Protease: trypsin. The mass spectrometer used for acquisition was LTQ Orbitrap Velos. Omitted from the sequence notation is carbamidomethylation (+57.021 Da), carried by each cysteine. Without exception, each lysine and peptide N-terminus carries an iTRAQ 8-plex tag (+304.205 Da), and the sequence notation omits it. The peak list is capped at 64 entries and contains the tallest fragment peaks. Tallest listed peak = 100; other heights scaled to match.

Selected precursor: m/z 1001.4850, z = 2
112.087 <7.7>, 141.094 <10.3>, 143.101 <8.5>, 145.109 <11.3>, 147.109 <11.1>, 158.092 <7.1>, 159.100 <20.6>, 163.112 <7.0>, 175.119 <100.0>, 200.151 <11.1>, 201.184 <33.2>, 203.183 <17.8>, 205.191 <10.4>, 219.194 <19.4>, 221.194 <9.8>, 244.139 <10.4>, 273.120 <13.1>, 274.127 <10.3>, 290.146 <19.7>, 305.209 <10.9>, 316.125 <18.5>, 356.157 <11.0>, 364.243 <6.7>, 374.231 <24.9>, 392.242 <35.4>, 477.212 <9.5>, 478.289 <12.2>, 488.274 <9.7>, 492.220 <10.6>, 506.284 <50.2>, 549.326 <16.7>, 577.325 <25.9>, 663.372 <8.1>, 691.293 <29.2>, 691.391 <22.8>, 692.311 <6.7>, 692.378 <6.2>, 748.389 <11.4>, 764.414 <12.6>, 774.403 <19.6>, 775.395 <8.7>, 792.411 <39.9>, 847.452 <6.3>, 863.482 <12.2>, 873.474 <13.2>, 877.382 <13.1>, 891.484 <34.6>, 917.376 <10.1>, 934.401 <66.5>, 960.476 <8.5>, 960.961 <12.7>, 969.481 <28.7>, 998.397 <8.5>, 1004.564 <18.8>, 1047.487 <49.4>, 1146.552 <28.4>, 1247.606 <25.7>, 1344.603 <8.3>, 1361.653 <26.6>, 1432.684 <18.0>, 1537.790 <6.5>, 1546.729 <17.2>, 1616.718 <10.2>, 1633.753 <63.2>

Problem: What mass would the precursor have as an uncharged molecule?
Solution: Applying (m/z − 1.00728) × 2 yields 2000.955 Da.

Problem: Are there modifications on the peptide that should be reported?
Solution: Yes. To report: oxidation on M15.

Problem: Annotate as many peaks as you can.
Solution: 112.087 -> imm R-NH3; 158.092 -> y1-NH3; 175.119 -> y1; 273.120 -> y2-NH3; 290.146 -> y2; 305.209 -> intact tag; 364.243 -> a1; 392.242 -> b1; 478.289 -> a2; 488.274 -> b2-H2O; 506.284 -> b2; 549.326 -> a3; 577.325 -> b3; 764.414 -> a5; 774.403 -> b5-H2O; 775.395 -> b5-NH3; 792.411 -> b5; 863.482 -> a6; 873.474 -> b6-H2O; 877.382 -> y9-CH4SO; 891.484 -> b6; 934.401 -> y10-CH4SO; 969.481 -> parent-CH4SO++; 998.397 -> y10; 1004.564 -> b7; 1047.487 -> y11-CH4SO; 1146.552 -> y12-CH4SO; 1247.606 -> y13-CH4SO; 1432.684 -> y15-CH4SO; 1546.729 -> y16-CH4SO

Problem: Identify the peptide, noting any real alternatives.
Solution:
- SNANTVIGGEGGGFM[Oxidation]DR: 99%

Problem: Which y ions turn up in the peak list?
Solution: y1, y2 and y10.